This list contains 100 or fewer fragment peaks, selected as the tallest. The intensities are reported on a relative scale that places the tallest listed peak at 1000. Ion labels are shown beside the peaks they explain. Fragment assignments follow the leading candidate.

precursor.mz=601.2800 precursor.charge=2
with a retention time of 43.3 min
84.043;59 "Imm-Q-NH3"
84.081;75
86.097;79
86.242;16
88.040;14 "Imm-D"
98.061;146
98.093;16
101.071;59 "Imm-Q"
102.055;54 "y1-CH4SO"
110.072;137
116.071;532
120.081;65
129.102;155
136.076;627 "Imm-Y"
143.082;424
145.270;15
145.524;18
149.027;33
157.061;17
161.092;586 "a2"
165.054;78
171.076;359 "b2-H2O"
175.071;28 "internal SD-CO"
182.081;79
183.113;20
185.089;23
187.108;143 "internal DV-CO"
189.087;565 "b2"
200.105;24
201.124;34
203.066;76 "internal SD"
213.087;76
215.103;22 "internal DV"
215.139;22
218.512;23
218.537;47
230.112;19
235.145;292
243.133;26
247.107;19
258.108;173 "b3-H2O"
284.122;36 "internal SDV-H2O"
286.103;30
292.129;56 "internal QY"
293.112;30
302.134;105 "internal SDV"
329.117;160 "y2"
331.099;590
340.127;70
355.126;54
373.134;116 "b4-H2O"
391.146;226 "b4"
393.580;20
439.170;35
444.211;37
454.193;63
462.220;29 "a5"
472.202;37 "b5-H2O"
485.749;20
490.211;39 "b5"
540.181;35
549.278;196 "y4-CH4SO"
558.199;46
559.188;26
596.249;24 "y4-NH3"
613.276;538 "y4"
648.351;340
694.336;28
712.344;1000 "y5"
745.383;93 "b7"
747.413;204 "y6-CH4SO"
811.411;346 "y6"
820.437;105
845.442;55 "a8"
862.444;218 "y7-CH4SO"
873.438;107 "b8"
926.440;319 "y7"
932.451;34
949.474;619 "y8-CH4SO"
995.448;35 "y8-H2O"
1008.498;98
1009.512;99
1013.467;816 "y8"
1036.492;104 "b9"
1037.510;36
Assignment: STSDVVRQYM[+15.9949], 0.99
Modified residues: oxidation on M10 | Formula: C49H80N14O19S | Calculated mass: 1200.5445 Da | Precursor mass error: +0.8 ppm | Explained intensity: 66% | Bond coverage: 8 of 9 | Source protein: LisH domain-containing protein ARMC9 (ARMC9, Q7Z3E5) | Residues: 382-391 | Organism: Homo sapiens

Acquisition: Biological source: Homo sapiens. Conditions of this sample: extract: MHC class I immunoprecipitated peptides. No protease was added before measurement. Tandem mass spectra were obtained on orbitrap.